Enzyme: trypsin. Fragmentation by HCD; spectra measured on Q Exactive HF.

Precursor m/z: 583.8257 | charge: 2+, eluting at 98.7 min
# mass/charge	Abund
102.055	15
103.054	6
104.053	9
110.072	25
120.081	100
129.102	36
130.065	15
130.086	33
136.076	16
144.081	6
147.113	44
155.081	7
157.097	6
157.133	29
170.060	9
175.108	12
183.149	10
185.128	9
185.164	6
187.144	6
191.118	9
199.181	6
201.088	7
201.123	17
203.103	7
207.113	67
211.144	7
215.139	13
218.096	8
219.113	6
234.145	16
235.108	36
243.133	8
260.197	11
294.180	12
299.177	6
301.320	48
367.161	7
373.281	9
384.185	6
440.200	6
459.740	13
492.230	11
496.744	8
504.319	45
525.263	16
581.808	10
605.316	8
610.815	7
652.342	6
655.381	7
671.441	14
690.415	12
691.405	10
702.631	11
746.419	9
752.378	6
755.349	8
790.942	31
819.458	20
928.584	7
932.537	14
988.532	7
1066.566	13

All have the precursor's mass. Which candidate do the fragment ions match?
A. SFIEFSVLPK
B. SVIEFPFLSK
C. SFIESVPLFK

Option C: SFIESVPLFK. b and y ion matches: 5 for A, 2 for B and 7 for C.

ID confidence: 99%
Fragment matches:
  102.055 immonium E
  120.081 immonium F
  129.102 y1-H2O
  130.086 y1-NH3
  147.113 y1
  207.113 a2
  235.108 b2
  294.180 y2
  504.319 y4
  690.415 y6
  819.458 y7
  932.537 y8